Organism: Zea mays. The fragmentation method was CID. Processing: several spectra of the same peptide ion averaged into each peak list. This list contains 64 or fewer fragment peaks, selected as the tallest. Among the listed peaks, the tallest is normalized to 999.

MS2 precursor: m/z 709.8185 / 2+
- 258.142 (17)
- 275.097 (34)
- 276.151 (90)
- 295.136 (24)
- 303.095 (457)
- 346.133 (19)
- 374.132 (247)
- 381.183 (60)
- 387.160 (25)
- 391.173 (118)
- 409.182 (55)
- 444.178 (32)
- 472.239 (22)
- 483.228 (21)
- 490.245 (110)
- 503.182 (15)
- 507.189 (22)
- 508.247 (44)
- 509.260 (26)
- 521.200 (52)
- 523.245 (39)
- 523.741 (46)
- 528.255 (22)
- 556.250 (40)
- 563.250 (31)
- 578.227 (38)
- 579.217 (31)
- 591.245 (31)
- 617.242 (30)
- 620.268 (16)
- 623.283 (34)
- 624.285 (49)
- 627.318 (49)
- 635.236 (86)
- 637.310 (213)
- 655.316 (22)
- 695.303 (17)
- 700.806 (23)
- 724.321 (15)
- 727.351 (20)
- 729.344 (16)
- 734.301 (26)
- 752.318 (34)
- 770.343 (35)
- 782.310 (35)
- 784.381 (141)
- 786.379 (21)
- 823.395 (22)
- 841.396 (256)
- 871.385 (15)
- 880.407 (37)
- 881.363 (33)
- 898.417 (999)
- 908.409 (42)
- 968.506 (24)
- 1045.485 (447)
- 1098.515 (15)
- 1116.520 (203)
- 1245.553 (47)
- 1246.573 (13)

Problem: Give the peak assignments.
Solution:
276.151,y2
391.173,y3
490.245,y4
637.310,y5
784.381,y6
841.396,y7
898.417,y8
1045.485,y9
523.245,y9^2
1116.520,y10
1245.553,y11
623.283,y11^2
303.095,b2
374.132,b3
521.200,b4
635.236,b6
782.310,b7
258.142,y2-H2O
472.239,y4-H2O
823.395,y7-H2O
880.407,y8-H2O
1098.515,y10-H2O
503.182,b4-H2O
346.133,a3
700.806,parent-H2O^2
295.136,int(FF)
409.182,int(FGGF)
523.741,y9^2 isotope
1246.573,y11 isotope

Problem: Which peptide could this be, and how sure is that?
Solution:
1. (+42.01)-MEAFGGFFVDEK - very strong

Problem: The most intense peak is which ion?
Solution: The identity of the m/z 898.417 peak is y8: the last 8 residues (GGFFVDEK), charge 1+.

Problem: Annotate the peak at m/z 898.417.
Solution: m/z 898.417 represents y8, namely the last 8 residues (GGFFVDEK), charge 1+.

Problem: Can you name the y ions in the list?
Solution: y2, y3, y4, y5, y6, y7, y8, y9, y10 and y11.